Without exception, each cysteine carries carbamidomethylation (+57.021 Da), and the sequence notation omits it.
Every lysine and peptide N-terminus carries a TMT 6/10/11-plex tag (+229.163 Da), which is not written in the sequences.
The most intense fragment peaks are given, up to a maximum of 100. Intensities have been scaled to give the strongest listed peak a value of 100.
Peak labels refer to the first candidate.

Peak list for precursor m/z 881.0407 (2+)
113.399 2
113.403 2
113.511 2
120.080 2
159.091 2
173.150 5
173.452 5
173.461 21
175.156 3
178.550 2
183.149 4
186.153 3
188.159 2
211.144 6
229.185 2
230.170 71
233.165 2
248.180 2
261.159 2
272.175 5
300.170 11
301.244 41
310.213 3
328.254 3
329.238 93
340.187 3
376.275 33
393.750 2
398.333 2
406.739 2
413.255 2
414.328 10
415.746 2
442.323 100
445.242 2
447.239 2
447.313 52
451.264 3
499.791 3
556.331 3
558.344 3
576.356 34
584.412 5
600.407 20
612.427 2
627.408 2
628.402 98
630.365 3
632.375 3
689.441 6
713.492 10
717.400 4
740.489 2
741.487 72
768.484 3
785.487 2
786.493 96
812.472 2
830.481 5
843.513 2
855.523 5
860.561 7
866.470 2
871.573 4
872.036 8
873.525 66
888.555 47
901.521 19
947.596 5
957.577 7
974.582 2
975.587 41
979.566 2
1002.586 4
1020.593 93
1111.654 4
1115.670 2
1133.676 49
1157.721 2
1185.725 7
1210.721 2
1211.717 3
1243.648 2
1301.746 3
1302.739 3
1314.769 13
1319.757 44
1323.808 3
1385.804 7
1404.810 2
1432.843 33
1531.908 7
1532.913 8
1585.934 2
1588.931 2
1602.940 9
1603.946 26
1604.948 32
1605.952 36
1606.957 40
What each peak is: 120.080 Imm-F | 159.091 Imm-W | 183.149 PI-CO internal | 211.144 PI internal | 230.170 tag ion | 233.165 IF-CO internal | 261.159 IF internal | 272.175 LW-CO internal | 300.170 LW internal | 301.244 a1 | 329.238 b1 | 340.187 PIE internal | 376.275 y1 | 393.750 y5²⁺ | 413.255 LWI internal | 414.328 a2 | 442.323 b2 | 445.242 IFSP internal | 447.239 WIF internal | 447.313 y2 | 558.344 y3-H2O | 576.356 y3 | 600.407 a3 | 628.402 b3 | 689.441 y4 | 713.492 a4 | 741.487 b4 | 768.484 y5-H2O | 786.493 y5 | 860.561 a5 | 872.036 precursor-H2O²⁺ | 873.525 y6 | 888.555 b5 | 947.596 a6 | 957.577 b6-H2O | 975.587 b6 | 1002.586 y7-H2O | 1020.593 y7 | 1115.670 y8-H2O | 1133.676 y8 | 1185.725 b8 | 1301.746 y9-H2O | 1302.739 y9-NH3 | 1314.769 b9 | 1319.757 y9 | 1385.804 b10 | 1432.843 y10
Putative peptide: VLWIFSPIEAK
Reliability: 0.99
Calculated monoisotopic mass: 1760.0642 Da | Intensity explained: 80% | Backbone bonds with an ion: 10 of 10 | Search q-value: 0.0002 | Source protein: Cilia- and flagella-associated protein 65 (CFAP65, Q6ZU64) | Position in protein: 1370-1380 | Stretches of unproven order: none

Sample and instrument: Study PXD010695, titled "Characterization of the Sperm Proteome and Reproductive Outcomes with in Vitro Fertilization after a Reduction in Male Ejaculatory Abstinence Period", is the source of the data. The analysed material came from Homo sapiens. Sample details: material: sperm from semen; clinical group: normal. enzyme=trypsin. The instrument in this experiment was Orbitrap Fusion; ions were fragmented by HCD.